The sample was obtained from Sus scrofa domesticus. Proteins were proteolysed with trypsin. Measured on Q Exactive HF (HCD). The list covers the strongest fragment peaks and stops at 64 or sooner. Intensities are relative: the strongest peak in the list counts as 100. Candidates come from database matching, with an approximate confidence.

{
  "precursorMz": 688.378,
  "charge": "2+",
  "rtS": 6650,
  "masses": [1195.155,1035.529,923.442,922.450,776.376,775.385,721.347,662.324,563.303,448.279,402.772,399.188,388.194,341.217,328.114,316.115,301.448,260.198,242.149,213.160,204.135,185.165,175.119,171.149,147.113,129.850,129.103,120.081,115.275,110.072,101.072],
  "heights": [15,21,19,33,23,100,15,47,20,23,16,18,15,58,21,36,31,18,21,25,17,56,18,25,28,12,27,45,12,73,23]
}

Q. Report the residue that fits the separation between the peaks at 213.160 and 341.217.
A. Delta = 128.057; match: glutamine (Q) (residue mass 128.059).

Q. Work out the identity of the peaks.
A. y_1 +K (147.113); y_2 +L (260.198); y_4 +TS (448.279); y_5 +D (563.303); y_7 +PD (775.385); y_7²⁺ (388.194); y_8 +F (922.450); y_9 +L (1035.529); b_2 +LV (213.160); b_3 +Q (341.217); y_1-H2O (129.103); a_2 (185.165); int. QL (242.149); int. PDD (328.114); Imm-Q (101.072); Imm-F (120.081)

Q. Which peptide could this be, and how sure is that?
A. LVQLFPDDTSLK - confident, 99%

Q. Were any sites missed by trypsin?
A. No site was missed.

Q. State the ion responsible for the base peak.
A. Identity of m/z 775.385: y_7 - the last 7 residues (PDDTSLK), charge 1+.

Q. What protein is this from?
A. Aspartyl/asparaginyl beta-hydroxylase (ASPH, A0A8D0UPP9), residues 491 to 502.